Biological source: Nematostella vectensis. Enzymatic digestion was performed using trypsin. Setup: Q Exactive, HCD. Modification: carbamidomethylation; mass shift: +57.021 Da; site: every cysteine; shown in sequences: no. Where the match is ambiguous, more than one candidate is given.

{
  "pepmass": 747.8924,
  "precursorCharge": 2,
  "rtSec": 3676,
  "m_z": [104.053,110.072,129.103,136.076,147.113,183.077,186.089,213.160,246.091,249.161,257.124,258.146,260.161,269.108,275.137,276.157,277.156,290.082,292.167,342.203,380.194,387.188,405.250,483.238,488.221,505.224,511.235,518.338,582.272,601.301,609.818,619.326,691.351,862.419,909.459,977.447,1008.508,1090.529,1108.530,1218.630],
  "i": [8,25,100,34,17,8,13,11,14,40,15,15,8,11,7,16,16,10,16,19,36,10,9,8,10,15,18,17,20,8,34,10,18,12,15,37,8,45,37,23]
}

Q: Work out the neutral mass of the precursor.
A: Applying (m/z − 1.00728) × 2 yields 1493.770 Da.

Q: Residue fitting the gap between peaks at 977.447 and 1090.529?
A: They sit 113.082 apart, and that matches leucine or isoleucine (L/I) (residue mass 113.084).

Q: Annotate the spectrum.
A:
147.11 y(1)
276.16 y(2)
619.33 y(5)
862.42 y(7)
977.45 y(8)
1090.53 y(9)
1218.63 y(10)
609.82 y(10)(2+)
691.35 y(11)(2+)
277.16 b(2)
405.25 b(3)
518.34 b(4)
129.10 y(1)-H2O
258.15 y(2)-H2O
387.19 y(3)-H2O
249.16 a(2)
292.17 int YK
136.08 immonium Y

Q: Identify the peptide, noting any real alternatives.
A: IYKLDQDTLEEK
Assignment confidence: firm, 99%
Alternatives: -

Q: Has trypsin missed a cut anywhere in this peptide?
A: 1 found, after K3.

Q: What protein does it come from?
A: Actin-interacting protein 1 (NEMVEDRAFT_v1g164461, A7RZB4), residues 471 to 482.

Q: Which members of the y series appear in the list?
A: y1, y2, y5, y7, y8, y9, y10 and y11.

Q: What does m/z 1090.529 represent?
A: The peak at m/z 1090.529 belongs to y(9), i.e. the last 9 residues (LDQDTLEEK), charge 1+.